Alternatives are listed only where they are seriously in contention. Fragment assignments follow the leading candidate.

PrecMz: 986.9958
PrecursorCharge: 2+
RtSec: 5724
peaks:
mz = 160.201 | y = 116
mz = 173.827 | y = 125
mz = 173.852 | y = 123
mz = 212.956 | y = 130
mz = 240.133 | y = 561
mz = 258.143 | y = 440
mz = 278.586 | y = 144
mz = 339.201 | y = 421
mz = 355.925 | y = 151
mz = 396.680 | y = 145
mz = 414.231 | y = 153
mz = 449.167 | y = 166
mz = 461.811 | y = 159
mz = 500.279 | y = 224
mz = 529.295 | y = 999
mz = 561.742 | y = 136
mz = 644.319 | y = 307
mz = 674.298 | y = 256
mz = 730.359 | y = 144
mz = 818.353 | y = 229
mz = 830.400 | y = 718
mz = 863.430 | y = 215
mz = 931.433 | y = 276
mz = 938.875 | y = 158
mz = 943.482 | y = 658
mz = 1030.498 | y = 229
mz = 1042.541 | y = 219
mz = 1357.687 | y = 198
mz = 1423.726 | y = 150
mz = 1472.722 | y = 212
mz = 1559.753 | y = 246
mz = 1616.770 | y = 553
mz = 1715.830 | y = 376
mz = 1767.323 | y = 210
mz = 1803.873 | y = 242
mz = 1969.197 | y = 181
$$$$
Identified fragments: {"y5+": 529.295, "y6+ +D": 644.319, "y7+ +W": 830.400, "y8+ +I": 943.482, "y9+ +V": 1042.541, "y12+ +SDL": 1357.687, "y13+ +D": 1472.722, "y14+ +S": 1559.753, "y15+ +G": 1616.770, "y16+ +V": 1715.830, "b2+ +[+57.0215]-IS": 258.143, "b4+ +VG": 414.231, "b8+": 818.353, "b9+ +L": 931.433, "b10+ +V": 1030.498, "b2-H2O+": 240.133, "b3-H2O+": 339.201}
Proposed peptides:
1. [+57.0215]-ISVGSDSDLVIWDPDAVK (0.70)

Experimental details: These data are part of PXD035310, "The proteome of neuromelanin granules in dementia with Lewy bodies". Source species: Homo sapiens. Digested with trypsin. The mass spectrometer used was Orbitrap Fusion Lumos, with HCD as the fragmentation method.